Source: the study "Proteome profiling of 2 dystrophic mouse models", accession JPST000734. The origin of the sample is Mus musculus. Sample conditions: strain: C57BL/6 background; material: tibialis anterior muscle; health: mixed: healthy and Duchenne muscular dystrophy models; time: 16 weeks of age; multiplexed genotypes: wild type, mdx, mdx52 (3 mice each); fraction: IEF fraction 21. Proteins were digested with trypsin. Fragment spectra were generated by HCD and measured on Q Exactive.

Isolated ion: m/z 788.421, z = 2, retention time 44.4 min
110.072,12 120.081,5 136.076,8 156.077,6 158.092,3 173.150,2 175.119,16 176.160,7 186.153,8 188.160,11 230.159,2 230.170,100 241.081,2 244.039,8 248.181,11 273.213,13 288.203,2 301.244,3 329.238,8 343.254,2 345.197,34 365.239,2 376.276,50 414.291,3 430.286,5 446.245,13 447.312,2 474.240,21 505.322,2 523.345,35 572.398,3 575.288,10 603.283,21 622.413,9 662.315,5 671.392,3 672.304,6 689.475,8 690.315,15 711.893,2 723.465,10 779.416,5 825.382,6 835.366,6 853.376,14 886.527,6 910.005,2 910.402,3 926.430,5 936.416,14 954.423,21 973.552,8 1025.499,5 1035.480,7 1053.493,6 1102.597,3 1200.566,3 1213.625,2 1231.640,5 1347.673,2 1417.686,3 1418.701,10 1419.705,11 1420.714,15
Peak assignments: y1 +K[+229.1629] = 376.276, y2 +F = 523.345, y3 +V = 622.413, y4 +T = 723.465, y5 +Y = 886.527, y6 +S = 973.552, y7 +E = 1102.597, y8 +E = 1231.640, b1 +[+229.1629]-D = 345.197, b2 +E = 474.240, b3 +E = 603.283, b4 +S = 690.315, b5 +Y = 853.376, b6 +T = 954.423, b7 +V = 1053.493, b8 +F = 1200.566, y8-H2O = 1213.625, b4-H2O = 672.304, b5-H2O = 835.366, b6-H2O = 936.416, b7-H2O = 1035.480, a2 = 446.245, a3 = 575.288, a4 = 662.315, a5 = 825.382, a6 = 926.430, a7 = 1025.499, prec-H2O²⁺ = 779.416, immonium F = 120.081, immonium Y = 136.076, whole tag = 230.170
Sequence: [+229.1629]-DEESYTVFK[+229.1629]
P(correct): 0.99
PTMs: a TMT 6/10/11-plex tag on the N-terminus and a TMT 6/10/11-plex tag on K9 | Monoisotopic mass: 1574.8234 Da | Intensity explained: 71% | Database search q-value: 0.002 | Source protein: Creatine kinase M-type (Ckm, P07310) | Organism: Mus musculus | Residues the ladder does not order: none